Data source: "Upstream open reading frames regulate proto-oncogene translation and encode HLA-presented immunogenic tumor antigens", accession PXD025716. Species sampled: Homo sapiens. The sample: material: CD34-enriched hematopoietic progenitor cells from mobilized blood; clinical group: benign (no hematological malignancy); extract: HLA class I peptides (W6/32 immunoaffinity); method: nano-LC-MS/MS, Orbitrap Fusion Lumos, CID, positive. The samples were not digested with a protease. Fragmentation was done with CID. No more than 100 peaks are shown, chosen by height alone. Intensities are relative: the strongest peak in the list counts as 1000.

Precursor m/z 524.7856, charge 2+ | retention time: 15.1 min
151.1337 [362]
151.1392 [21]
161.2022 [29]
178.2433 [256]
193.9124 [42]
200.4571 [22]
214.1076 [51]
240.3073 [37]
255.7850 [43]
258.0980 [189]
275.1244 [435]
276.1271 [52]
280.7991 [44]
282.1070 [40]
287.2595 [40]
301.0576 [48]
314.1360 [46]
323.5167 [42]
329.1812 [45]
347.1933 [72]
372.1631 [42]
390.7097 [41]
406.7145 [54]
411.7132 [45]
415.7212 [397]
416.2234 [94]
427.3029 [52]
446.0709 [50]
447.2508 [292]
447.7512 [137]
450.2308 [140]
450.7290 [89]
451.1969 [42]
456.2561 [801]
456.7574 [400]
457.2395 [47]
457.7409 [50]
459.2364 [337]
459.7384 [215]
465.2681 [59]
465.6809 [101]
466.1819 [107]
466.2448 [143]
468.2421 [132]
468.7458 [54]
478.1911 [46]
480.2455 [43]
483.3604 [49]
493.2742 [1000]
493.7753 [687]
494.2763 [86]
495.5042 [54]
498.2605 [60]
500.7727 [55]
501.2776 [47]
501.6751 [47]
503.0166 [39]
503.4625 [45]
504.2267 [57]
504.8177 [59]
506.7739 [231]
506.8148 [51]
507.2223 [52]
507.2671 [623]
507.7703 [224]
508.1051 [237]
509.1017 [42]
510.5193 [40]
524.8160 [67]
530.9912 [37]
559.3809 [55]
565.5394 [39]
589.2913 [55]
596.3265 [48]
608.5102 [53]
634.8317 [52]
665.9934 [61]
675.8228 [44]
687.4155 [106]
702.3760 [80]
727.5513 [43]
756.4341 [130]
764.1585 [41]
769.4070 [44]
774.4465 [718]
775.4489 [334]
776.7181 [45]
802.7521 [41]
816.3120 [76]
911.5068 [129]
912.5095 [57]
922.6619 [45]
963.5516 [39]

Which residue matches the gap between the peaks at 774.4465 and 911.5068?
Gap 137.0603: histidine (H), residue mass 137.0589.

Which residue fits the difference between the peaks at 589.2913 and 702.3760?
The match is leucine or isoleucine (L/I): gap 113.0847, residue mass 113.0841.

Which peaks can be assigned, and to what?
y3 +QSI 347.1933, y6 +RAL 687.4155, y7 +S 774.4465, y8 +H 911.5068, y8^2 456.2561, b2 +HH 275.1244, b5 +SRA 589.2913, b6 +L 702.3760, b7^2 +Q 415.7212, b8^2 +S 459.2364, y3-H2O 329.1812, y7-H2O 756.4341, y8-H2O^2 447.2508, b7-H2O^2 406.7145, b8-H2O^2 450.2308, b2 isotope 276.1271, b7^2 isotope 416.2234, y8-H2O^2 isotope 447.7512, b8-H2O^2 isotope 450.7290, y8^2 isotope 456.7574, b8^2 isotope 459.7384, y7 isotope 775.4489, y8 isotope 912.5095

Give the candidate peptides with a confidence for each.
HHSRALQSI
Probability correct: 0.99
Other candidates: none

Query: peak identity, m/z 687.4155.
The peak at m/z 687.4155 is the ion y6, which here means the last 6 residues (RALQSI), charge 1+.

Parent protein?
ATP-dependent zinc metalloprotease YME1L1 (YME1L1, Q96TA2), residues 184 to 192.